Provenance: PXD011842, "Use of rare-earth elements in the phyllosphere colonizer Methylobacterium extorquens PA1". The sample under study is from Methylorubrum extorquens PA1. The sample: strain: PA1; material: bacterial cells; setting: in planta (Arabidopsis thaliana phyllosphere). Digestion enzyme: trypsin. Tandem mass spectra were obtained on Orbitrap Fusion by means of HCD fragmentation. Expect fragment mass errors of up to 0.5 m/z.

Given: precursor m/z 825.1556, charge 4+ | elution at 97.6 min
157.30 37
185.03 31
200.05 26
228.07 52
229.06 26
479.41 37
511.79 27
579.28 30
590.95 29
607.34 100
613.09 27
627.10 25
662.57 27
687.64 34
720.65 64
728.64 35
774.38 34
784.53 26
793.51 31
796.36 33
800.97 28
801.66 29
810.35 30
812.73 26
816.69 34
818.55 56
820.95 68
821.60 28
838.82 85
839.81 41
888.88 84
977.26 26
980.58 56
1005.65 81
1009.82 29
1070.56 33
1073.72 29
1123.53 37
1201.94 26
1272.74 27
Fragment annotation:
- 607.34: y_6
- 1005.65: y_10
- 820.95: parent-H2O 4+
- 720.65: y_7
- 479.41: y_4
- 157.30: a_2
- 774.38: b_14 2+
- 1070.56: b_10
- 185.03: b_2
- 1272.74: b_12
Possible sequences:
- ALEVAEEKEAMAQFGSADSGASLGDILGAAFNK	90%
Modified residues: none | Molecular formula: C142H225N37O51S | Monoisotopic mass: 3296.5871 Da | Explained intensity: 32% | Bonds covered: 8 of 32 | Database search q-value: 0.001 | Neutral mass: 3296.593 Da | Residues whose order the peaks leave open: A1-L2, E3-A10, M11-A12, Q13-F14, G15-L23, G24-I26, G28-A29, A30-K33